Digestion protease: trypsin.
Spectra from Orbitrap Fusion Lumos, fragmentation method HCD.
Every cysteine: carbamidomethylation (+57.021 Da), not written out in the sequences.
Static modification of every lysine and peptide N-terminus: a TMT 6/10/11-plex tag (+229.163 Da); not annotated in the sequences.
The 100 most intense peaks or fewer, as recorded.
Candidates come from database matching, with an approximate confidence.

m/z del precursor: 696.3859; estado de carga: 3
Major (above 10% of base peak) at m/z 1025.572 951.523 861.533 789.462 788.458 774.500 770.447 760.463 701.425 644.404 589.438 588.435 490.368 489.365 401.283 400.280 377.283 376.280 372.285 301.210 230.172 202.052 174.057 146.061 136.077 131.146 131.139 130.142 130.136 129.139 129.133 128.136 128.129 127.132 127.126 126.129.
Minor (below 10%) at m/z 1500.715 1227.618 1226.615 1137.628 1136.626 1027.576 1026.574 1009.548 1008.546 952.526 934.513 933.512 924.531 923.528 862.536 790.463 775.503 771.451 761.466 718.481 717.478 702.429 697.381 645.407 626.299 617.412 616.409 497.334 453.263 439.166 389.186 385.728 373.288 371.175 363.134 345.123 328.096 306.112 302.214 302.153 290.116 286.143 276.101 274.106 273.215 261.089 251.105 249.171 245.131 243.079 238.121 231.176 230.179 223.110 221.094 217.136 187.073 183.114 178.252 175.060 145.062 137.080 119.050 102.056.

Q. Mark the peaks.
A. 102.056: Imm-E; 126.129: reporter; 127.126: reporter; 127.132: reporter; 128.129: reporter; 128.136: reporter; 129.133: reporter; 129.139: reporter; 130.136: reporter; 130.142: reporter; 131.139: reporter; 131.146: reporter; 136.077: Imm-Y; 137.080: Imm-Y M+1; 145.062: int GS; 187.073: int GE; 217.136: int PF-CO; 221.094: int YG; 223.110: int SY-CO; 230.172: tag ion; 231.176: tag ion M+1; 245.131: int PF; 251.105: int SY; 273.215: a_1; 274.106: int SGE; 276.101: int GW(+31.99); 286.143: int GEV; 301.210: b_1; 302.153: int PFG; 302.214: b_1 M+1; 306.112: int W(+31.99)S; 345.123: int GW(+31.99)S-H2O; 363.134: int GW(+31.99)S; 372.285: a_2; 373.288: a_2 M+1; 376.280: y_1; 377.283: y_1 M+1; 389.186: int PFGS; 400.280: b_2; 401.283: b_2 M+1; 439.166: int YGW(+31.99); 489.365: y_2; 490.368: y_2 M+1; 497.334: b_3; 588.435: y_3; 589.438: y_3 M+1; 616.409: a_4; 617.412: a_4 M+1; 644.404: b_4; 645.407: b_4 M+1; 701.425: b_5; 702.429: b_5 M+1; 717.478: y_4; 718.481: y_4 M+1; 760.463: a_6; 761.466: a_6 M+1; 770.447: b_6-H2O; 771.451: b_6-H2O M+1; 774.500: y_5; 775.503: y_5 M+1; 788.458: b_6; 789.462: b_6 M+1; 790.463: b_6 M+2; 861.533: y_6; 862.536: y_6 M+1; 923.528: a_7; 924.531: a_7 M+1; 933.512: b_7-H2O; 934.513: b_7-H2O M+1; 951.523: b_7; 952.526: b_7 M+1; 1008.546: b_8; 1009.548: b_8 M+1; 1136.626: y_8; 1137.628: y_8 M+1; 1226.615: b_9; 1227.618: b_9 M+1

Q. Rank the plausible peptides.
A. AVPFGSYGW(+31.99)SGEVIK (90%)

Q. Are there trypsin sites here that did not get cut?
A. It has none.

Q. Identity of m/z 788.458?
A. The ion b_6 gives the peak at m/z 788.458; it corresponds to the first 6 residues (AVPFGS), charge 1+.

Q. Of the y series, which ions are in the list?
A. y1, y2, y3, y4, y5, y6 and y8.